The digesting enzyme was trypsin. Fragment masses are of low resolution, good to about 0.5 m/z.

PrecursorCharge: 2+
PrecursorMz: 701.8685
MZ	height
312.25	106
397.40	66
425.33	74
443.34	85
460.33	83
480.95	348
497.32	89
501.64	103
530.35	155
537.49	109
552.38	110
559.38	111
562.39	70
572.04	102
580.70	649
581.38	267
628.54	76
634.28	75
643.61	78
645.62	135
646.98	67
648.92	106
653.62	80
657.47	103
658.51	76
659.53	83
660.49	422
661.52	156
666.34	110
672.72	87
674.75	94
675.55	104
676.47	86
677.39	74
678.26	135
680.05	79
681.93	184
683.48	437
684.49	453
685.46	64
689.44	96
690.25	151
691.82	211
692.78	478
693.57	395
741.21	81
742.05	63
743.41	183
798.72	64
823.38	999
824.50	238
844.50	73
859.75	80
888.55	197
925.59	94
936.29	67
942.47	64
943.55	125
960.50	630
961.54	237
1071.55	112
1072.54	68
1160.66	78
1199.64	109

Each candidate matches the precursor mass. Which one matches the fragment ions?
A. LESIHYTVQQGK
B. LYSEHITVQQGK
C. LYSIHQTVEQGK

Answer: A
The b and y ion matches total 17 for A, 10 for B and 7 for C.

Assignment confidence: near certain, 99%
Marked peaks:
312.25 → b3-H2O
425.33 → b4-H2O
443.34 → b4
460.33 → y4
480.95 → y8++
537.49 → y9++
552.38 → a5
559.38 → y5
562.39 → b5-H2O
580.70 → y10++
645.62 → y11++
660.49 → y6
661.52 → y6 13C
692.78 → parent-H2O++
743.41 → b6
823.38 → y7
824.50 → y7 13C
844.50 → b7
925.59 → b8-H2O
942.47 → y8-H2O
943.55 → b8
960.50 → y8
961.54 → y8 13C
1071.55 → b9
1072.54 → b9 13C
1160.66 → y10
1199.64 → b10